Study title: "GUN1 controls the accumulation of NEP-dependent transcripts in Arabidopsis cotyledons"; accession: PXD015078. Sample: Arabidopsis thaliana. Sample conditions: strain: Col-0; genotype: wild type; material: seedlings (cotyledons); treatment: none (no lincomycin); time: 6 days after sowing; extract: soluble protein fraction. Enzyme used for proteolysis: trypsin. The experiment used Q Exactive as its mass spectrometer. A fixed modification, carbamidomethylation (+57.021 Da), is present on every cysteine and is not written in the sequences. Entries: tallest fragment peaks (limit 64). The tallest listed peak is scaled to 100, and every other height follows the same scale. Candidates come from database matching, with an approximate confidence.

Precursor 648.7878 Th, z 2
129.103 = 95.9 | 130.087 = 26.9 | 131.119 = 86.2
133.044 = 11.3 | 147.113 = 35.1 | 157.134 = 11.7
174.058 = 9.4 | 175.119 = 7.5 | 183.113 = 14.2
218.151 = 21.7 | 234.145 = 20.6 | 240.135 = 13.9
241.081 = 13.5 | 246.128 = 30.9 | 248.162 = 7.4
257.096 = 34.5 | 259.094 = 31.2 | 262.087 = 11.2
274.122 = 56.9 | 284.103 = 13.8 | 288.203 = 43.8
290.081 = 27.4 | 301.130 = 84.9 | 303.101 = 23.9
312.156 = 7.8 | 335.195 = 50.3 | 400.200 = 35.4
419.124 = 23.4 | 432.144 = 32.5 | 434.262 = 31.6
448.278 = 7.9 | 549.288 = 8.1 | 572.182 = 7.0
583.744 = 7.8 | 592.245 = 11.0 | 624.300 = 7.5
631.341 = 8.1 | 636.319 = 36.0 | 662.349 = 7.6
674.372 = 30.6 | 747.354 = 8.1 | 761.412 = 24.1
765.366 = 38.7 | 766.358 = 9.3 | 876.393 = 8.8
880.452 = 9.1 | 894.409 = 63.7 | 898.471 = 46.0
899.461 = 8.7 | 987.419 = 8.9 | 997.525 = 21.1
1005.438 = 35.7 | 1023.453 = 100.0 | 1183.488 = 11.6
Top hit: LCEEESDVTSK
Match probability: 99%
Lower-ranked matches: none found
Modified residues: only the fixed ones | Chemical formula: C51H85N13O24S | Error: +4.6 ppm | Bonds covered: 10 of 10 | Precursor neutral mass: 1295.561 Da | Order taken from the database: none
Marked peaks: 147.113 (y1); 234.145 (y2); 335.195 (y3); 434.262 (y4); 549.288 (y5); 636.319 (y6); 765.366 (y7); 894.409 (y8); 1023.453 (y9); 1183.488 (y10); 592.245 (y10(2+)); 274.122 (b2); 129.103 (y1-H2O); 130.087 (y1-NH3); 747.354 (y7-H2O); 876.393 (y8-H2O); 1005.438 (y9-H2O); 246.128 (a2); 419.124 (internal-CEE); 133.044 (C(cam) immonium)